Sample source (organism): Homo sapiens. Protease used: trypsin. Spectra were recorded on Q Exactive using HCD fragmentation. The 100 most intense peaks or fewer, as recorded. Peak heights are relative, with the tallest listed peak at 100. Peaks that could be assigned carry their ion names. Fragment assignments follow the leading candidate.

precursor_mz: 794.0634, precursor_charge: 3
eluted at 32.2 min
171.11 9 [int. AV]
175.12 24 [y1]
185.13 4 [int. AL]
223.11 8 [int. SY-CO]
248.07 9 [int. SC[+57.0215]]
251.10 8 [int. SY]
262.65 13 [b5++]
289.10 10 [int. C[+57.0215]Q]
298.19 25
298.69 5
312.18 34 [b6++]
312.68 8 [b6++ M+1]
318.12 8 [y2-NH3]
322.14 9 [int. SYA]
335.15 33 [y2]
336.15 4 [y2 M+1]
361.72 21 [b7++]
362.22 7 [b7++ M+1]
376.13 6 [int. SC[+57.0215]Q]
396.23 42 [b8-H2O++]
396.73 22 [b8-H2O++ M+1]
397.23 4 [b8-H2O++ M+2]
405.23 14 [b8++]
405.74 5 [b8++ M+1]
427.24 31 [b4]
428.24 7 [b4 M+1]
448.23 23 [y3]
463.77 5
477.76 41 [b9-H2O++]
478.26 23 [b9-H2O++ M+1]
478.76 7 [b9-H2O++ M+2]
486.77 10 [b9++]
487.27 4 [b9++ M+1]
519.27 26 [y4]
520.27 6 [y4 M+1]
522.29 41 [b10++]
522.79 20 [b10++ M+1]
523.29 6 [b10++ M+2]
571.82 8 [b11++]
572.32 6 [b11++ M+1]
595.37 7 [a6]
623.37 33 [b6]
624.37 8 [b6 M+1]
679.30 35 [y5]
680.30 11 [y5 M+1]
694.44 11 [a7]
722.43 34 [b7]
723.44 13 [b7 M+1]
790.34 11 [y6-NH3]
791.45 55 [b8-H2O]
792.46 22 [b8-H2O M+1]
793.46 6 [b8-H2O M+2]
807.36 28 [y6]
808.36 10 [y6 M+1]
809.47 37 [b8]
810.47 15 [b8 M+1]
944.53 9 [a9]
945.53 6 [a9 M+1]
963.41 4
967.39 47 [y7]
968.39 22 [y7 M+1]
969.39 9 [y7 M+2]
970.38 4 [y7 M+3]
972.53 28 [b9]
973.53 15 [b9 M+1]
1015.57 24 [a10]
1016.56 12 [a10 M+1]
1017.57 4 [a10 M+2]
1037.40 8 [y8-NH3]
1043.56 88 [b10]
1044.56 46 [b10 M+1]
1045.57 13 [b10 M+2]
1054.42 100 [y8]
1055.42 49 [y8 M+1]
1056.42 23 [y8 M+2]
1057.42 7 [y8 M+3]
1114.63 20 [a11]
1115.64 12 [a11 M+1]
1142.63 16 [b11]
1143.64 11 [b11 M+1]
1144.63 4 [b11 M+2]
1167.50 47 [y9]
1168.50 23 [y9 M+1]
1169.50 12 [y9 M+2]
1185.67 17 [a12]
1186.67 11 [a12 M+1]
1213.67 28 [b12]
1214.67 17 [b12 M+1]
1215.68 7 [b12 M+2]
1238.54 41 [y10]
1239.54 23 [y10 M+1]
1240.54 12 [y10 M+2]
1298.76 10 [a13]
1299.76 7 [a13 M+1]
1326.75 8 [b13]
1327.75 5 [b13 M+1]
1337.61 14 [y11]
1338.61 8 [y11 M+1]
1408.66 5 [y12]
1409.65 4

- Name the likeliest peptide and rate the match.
  RGVNPVVSYAVALSC[+57.0215]QC[+57.0215]ALC[+57.0215]R, probability 99%

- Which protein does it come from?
  Choriogonadotropin subunit beta variant 1 (CGB1, A6NKQ9), residues 124 to 144; the same sequence is also encoded elsewhere (other genes: 3).

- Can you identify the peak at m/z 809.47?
  You are looking at b8 at m/z 809.47, which corresponds to the first 8 residues (RGVNPVVS), charge 1+.

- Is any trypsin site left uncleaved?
  1; cleavage was missed after R1.

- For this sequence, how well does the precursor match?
  Theoretical m/z = 794.0609, thus error = +3.1 ppm.